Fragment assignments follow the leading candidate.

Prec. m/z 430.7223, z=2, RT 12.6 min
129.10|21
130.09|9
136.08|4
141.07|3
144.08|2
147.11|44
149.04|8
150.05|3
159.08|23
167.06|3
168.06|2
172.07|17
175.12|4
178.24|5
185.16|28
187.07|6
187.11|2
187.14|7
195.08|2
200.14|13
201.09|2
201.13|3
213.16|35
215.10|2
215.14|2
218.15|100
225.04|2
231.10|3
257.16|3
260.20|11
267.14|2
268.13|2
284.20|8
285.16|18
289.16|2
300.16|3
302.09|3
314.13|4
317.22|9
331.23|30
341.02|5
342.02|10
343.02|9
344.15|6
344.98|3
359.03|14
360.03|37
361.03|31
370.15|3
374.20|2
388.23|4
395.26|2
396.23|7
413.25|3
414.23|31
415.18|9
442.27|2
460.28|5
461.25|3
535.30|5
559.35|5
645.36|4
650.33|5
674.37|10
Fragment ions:
147.11,y(1)
260.20,y(2)
331.23,y(3)
460.28,y(4)
559.35,y(5)
674.37,y(6)
187.07,b(2)
302.09,b(3)
129.10,y(1)-H2O
130.09,y(1)-NH3
159.08,a(2)
300.16,int(VEA)
344.15,int(N[Deamidated]VE)
415.18,int(AN[Deamidated]VE)
Candidates:
  DAN[Deamidated]VEAIK (prob. 99%)
Chemical formula: C36H61N9O15
Calculated monoisotopic mass: 859.4287 Da
Error: +1.5 ppm
Matched intensity: 28%
Cleavages seen: 6 of 7
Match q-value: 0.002
From protein: Heat shock protein 22 (HSP22, A0A096ZSN4)
Protein positions: 129-136
Measured neutral mass: 859.430 Da
Order not shown by the fragments: D1-A2

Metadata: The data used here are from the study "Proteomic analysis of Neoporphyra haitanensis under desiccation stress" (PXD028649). This one is from Pyropia haitanensis. Enzyme used for proteolysis: trypsin. Acquisition: HCD on Orbitrap Fusion Lumos.